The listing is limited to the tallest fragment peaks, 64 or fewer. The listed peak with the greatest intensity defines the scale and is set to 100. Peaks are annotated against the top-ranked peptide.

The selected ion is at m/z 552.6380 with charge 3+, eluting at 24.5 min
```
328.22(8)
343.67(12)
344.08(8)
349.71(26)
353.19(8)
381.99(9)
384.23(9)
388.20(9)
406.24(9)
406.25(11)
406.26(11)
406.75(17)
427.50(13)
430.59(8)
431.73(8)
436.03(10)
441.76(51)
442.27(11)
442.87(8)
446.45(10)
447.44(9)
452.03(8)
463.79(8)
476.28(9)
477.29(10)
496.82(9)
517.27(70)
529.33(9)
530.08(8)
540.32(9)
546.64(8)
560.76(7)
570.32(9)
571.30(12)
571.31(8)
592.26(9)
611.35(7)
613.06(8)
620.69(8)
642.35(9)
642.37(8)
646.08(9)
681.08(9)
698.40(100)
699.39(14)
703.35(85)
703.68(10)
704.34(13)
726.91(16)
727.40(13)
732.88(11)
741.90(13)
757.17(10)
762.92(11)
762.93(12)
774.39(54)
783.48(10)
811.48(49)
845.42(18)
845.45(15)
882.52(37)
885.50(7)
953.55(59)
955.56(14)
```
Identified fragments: 517.27 is y6, 703.35 is y7, 774.39 is y8, 845.42 is y9, 540.32 is b5, 698.40 is b7, 349.71 is b7++, 811.48 is b8, 406.24 is b8++, 882.52 is b9, 441.76 is b9++, 953.55 is b10, 570.32 is b11++, 726.91 is b15++, 343.67 is y7-NH3++, 741.90 is y16-NH3++, 783.48 is a8, 546.64 is precursor-H2O+++, 384.23 is int ALQA
Suggested sequence: RALQASALAAWGGKAAN
ID confidence: 0.90
Close rivals: none close
Molecular formula: C72H118N24O21
Matched intensity: 59%
Backbone bonds with an ion: 7 of 16
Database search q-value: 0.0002
Source protein: Fructose-bisphosphate aldolase B (Aldob, Q91Y97)
Protein positions: 304-320
Order not shown by the fragments: R1-A5, S6-A7, G12-A15, A16-N17

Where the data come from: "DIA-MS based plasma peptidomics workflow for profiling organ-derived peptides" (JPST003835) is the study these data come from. The origin of the sample is Mus musculus. The sample: material: liver; extract: endogenous peptide extract. Keep in mind that nobody digested this sample with a protease before measuring it. Acquisition instrument: timsTOF HT.